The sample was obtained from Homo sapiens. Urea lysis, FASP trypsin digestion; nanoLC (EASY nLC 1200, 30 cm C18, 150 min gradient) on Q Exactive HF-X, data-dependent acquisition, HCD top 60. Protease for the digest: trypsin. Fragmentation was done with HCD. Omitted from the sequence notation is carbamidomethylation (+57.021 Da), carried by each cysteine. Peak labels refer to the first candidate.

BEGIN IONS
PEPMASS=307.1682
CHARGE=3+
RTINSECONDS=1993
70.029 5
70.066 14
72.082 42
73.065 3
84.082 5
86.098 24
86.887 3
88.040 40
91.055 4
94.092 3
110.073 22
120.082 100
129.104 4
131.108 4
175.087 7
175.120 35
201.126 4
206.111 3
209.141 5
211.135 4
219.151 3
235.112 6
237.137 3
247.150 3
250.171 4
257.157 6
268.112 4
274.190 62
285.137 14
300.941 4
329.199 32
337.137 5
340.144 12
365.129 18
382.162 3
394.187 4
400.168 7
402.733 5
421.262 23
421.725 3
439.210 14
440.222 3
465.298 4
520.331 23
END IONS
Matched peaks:
* 175.120 = y1 +R
* 274.190 = y2 +V
* 421.262 = y3 +F
* 211.135 = y3++
* 520.331 = y4 +V
* 329.199 = y5++ +H
* 402.733 = y6++ +F
* 400.168 = b3 +DFH
* 382.162 = b3-H2O
* 88.040 = a1
* 235.112 = a2
* 209.141 = HV-CO internal
* 237.137 = HV internal
* 285.137 = FH internal
* 72.082 = V immonium
* 110.073 = H immonium
* 120.082 = F immonium
Proposed peptide: DFHVFVR
Probability: 99%
Could also be: none found
Modified residues: none | Share of listed intensity explained: 72% | Bonds covered: 6 of 6 | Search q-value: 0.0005 | Species: Homo sapiens | Precursor neutral mass: 918.483 Da | Cleavage: one end was not made by the enzyme